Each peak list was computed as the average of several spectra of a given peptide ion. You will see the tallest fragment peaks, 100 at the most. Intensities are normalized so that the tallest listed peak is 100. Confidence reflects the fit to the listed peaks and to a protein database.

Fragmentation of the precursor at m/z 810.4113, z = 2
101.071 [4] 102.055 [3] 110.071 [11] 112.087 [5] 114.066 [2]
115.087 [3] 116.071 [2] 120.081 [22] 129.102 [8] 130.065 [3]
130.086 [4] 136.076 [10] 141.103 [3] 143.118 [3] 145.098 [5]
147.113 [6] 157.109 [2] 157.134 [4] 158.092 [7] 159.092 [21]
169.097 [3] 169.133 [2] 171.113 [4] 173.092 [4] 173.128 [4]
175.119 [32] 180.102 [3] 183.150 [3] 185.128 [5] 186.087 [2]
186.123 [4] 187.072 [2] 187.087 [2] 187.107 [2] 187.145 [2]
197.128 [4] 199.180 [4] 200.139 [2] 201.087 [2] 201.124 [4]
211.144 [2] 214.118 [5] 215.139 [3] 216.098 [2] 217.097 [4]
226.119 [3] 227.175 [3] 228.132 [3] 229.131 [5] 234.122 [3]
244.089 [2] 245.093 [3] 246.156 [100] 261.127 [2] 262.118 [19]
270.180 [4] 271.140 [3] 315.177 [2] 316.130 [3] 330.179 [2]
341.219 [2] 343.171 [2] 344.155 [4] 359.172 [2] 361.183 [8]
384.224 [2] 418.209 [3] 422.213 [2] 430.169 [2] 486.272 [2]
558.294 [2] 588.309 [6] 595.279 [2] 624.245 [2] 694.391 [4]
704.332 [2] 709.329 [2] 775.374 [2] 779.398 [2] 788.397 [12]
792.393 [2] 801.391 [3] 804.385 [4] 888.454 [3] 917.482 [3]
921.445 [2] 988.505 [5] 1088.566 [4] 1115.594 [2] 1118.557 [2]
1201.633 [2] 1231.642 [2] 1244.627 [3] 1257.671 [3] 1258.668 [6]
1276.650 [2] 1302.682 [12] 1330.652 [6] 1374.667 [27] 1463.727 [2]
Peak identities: {"imm(Q)": 101.071, "imm(R-NH3)": 112.087, "int. AP-CO": 141.103, "a_2": 145.098, "y_1-H2O": 157.109, "int. IA-CO": 157.134, "y_1-NH3": 158.092, "imm(W)": 159.092, "int. AP": 169.097, "b_2": 173.092, "y_1": 175.119, "int. IA": 185.128, "int. DA": 187.072, "int. II-CO": 199.180, "int. NI-CO": 200.139, "int. PQ": 226.119, "int. II": 227.175, "int. NI": 228.132, "y_2-NH3": 229.131, "y_2": 246.156, "int. NII": 341.219, "y_3-H2O": 343.171, "y_3-NH3": 344.155, "b_3": 359.172, "y_3": 361.183, "b_5": 624.245, "b_8": 921.445, "y_11-NH3": 1244.627, "b_12": 1374.667}
Candidates:
1. TAWENIIAPQLDAR and a sodium ion in place of a proton (+21.982 Da), position not fixed by the fragments (firm)
Source protein: Molybdenum cofactor biosynthesis protein B (moaB, P0AEZ9) | Protein positions: 145-158

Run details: The sample material stems from Escherichia coli. MS2 fragmentation method: HCD.